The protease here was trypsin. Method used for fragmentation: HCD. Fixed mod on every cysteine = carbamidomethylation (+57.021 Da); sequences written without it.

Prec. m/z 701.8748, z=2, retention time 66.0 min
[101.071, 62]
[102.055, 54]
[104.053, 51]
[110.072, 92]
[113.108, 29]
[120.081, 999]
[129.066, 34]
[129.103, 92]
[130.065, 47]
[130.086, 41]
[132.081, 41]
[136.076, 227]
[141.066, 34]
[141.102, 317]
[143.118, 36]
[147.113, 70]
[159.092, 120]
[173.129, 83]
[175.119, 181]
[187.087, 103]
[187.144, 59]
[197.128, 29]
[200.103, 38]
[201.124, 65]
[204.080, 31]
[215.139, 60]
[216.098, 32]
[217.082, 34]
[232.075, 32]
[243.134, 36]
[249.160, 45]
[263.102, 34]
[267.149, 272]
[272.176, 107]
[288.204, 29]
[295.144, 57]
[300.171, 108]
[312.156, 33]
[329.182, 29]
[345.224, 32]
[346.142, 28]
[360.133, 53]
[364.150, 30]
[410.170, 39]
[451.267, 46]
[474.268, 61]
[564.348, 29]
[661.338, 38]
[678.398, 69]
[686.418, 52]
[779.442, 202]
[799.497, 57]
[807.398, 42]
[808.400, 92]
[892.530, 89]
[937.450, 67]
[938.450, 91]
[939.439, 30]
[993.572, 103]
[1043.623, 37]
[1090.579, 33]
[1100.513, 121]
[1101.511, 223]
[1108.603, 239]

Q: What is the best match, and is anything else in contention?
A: FFDTLTNIYIR (very strong, 99%)

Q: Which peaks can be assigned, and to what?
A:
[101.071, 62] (unassigned)
[102.055, 54] (unassigned)
[104.053, 51] (unassigned)
[110.072, 92] (unassigned)
[113.108, 29] (unassigned)
[120.081, 999] (F immonium)
[129.066, 34] (unassigned)
[129.103, 92] (unassigned)
[130.065, 47] (unassigned)
[130.086, 41] (unassigned)
[132.081, 41] (unassigned)
[136.076, 227] (Y immonium)
[141.066, 34] (unassigned)
[141.102, 317] (unassigned)
[143.118, 36] (unassigned)
[147.113, 70] (unassigned)
[159.092, 120] (unassigned)
[173.129, 83] (unassigned)
[175.119, 181] (y1)
[187.087, 103] (unassigned)
[187.144, 59] (internal-TL-CO)
[197.128, 29] (internal-TL-H2O)
[200.103, 38] (unassigned)
[201.124, 65] (unassigned)
[204.080, 31] (unassigned)
[215.139, 60] (internal-TL)
[216.098, 32] (internal-TN)
[217.082, 34] (internal-DT)
[232.075, 32] (unassigned)
[243.134, 36] (unassigned)
[249.160, 45] (unassigned)
[263.102, 34] (internal-FD)
[267.149, 272] (a2)
[272.176, 107] (unassigned)
[288.204, 29] (y2)
[295.144, 57] (b2)
[300.171, 108] (unassigned)
[312.156, 33] (unassigned)
[329.182, 29] (internal-LTN)
[345.224, 32] (unassigned)
[346.142, 28] (internal-FDT-H2O)
[360.133, 53] (unassigned)
[364.150, 30] (internal-FDT)
[410.170, 39] (b3)
[451.267, 46] (y3)
[474.268, 61] (unassigned)
[564.348, 29] (y4)
[661.338, 38] (unassigned)
[678.398, 69] (y5)
[686.418, 52] (unassigned)
[779.442, 202] (y6)
[799.497, 57] (unassigned)
[807.398, 42] (unassigned)
[808.400, 92] (unassigned)
[892.530, 89] (y7)
[937.450, 67] (unassigned)
[938.450, 91] (unassigned)
[939.439, 30] (unassigned)
[993.572, 103] (y8)
[1043.623, 37] (unassigned)
[1090.579, 33] (y9-H2O)
[1100.513, 121] (unassigned)
[1101.511, 223] (unassigned)
[1108.603, 239] (y9)

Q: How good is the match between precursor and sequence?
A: The mass error is +4.1 ppm, as the calculated m/z is 701.8719.

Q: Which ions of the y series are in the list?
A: y1, y2, y3, y4, y5, y6, y7, y8 and y9.

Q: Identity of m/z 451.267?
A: The peak at m/z 451.267 comes from y3, that is, the last 3 residues (YIR), charge 1+.